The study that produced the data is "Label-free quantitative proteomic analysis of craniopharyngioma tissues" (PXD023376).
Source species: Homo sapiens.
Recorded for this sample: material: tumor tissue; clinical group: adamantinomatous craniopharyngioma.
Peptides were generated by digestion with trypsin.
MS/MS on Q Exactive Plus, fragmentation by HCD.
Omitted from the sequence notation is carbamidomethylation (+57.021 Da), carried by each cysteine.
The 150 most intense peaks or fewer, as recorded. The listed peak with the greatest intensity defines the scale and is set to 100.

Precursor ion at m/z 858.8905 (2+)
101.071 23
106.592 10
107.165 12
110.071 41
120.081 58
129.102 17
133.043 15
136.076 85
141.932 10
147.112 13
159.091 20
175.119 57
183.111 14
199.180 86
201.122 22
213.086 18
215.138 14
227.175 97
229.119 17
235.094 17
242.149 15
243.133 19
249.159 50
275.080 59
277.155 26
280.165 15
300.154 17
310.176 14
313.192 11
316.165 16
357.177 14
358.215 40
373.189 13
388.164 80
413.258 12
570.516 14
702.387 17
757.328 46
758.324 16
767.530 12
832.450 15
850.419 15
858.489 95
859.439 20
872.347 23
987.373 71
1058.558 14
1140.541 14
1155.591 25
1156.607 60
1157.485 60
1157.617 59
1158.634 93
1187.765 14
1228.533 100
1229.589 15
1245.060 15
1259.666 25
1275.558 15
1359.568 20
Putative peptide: LLMMAGIDDCYTSAR
Chance of being right: 0.99
Mods: only the fixed ones; Molecular formula: C71H117N19O24S3; Monoisotopic mass: 1715.7681 Da; Precursor mass error: -1.0 ppm; Matched intensity: 41%; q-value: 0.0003; Protein match: Small ribosomal subunit protein uS5 (RPS2, P15880); Taxon: Homo sapiens; Precursor neutral mass: 1715.766 Da; Order not fixed by the main ion series: G6-I7, C10-A14
Ion assignments: 133.04 -> imm(C(cam)), 136.08 -> imm(Y), 175.12 -> y1, 199.18 -> a2, 201.12 -> int ID-CO, 227.18 -> b2, 229.12 -> int ID, 242.15 -> int AGI, 316.17 -> y3-NH3, 357.18 -> int AGID, 358.22 -> b3, 373.19 -> int MAGI, 757.33 -> y6, 872.35 -> y7, 987.37 -> y8, 1157.49 -> y10, 1228.53 -> y11, 1359.57 -> y12